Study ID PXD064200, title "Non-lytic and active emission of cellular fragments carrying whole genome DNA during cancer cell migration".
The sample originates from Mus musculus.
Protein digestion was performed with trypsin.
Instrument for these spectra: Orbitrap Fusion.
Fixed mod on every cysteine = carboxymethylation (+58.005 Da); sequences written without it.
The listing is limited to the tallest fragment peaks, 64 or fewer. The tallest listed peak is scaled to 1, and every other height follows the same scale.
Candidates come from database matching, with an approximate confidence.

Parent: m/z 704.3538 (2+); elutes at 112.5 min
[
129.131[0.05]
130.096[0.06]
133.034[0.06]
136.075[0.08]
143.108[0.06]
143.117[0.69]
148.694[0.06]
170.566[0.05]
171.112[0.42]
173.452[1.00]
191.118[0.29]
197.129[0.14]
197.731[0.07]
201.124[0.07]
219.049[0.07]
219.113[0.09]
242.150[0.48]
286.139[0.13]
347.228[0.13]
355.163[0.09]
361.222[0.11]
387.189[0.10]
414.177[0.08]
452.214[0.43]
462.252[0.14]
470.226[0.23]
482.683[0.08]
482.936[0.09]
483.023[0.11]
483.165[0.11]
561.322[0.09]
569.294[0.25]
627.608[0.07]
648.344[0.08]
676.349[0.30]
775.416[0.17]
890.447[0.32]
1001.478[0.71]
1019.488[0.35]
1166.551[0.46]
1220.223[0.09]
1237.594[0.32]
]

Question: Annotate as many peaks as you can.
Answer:
- 347.228: y_3+
- 462.252: y_4+
- 561.322: y_5+
- 676.349: y_6+
- 775.416: y_7+
- 890.447: y_8+
- 1019.488: y_9+
- 1166.551: y_10+
- 1237.594: y_11+
- 171.112: b_2+
- 242.150: b_3+
- 1001.478: y_9-H2O+
- 143.117: a_2+
- 191.118: int AF-CO
- 201.124: int SI
- 219.113: int AF

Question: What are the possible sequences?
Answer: GLAFT[Formyl]DVDVDSIK [probable]

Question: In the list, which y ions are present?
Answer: y3, y4, y5, y6, y7, y8, y9, y10 and y11.

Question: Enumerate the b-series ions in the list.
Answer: b2 and b3.

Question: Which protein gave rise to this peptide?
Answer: Fibronectin (Fn1, P11276), residues 1727 to 1739 (shared; other genes: 1).

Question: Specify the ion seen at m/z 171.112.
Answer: m/z 171.112 represents b_2+, namely the first 2 residues (GL), charge 1+.